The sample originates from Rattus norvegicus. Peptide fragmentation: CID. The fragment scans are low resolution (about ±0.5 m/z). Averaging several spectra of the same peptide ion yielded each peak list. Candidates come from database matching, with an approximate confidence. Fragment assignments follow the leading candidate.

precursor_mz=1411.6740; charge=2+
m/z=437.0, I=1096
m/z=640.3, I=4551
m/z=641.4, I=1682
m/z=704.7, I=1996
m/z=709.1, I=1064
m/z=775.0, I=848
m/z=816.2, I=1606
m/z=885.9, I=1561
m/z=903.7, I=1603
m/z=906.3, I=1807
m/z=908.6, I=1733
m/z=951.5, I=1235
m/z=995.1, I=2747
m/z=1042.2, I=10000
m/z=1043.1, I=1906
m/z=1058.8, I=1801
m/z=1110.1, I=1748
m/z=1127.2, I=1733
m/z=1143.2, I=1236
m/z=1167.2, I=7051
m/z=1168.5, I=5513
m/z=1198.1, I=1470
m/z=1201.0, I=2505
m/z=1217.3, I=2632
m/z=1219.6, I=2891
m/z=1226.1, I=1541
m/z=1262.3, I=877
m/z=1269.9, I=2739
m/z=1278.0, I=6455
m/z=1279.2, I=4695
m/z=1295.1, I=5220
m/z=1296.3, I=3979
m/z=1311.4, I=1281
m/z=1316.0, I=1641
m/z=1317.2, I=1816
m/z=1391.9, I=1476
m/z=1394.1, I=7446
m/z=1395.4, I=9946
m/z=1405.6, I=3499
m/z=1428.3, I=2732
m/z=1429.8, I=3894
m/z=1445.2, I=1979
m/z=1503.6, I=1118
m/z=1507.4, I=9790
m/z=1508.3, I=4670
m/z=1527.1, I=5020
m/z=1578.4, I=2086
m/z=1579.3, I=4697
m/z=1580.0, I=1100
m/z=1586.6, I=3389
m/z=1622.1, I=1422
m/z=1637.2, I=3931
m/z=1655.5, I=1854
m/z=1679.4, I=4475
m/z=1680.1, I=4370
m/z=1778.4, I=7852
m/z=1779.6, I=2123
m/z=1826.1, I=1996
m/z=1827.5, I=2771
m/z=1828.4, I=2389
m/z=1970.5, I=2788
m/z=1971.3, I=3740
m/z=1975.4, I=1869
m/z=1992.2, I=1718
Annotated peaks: 816.2 (b7-NH3), 995.1 (y8), 1110.1 (y9), 1143.2 (b9), 1167.2 (y10), 1217.3 (y21-H2O++), 1226.1 (b10-H2O or y21++), 1428.3 (b12), 1507.4 (y13), 1508.3 (y13 13C), 1578.4 (y14), 1655.5 (b14), 1679.4 (y15), 1827.5 (b16), 1828.4 (b16 13C)
Top hit: LEQEFGEYFTAIVQGDSLEEIYNK
Conf.: highly likely, 90%
PTMs: none
Calculated mass: 2821.3334 Da
Matched intensity: 25%
Bonds covered: 7 of 23
From protein: Disks large homolog 3 (Dlg3, Q62936)
Protein positions: 805-828
Species: Rattus norvegicus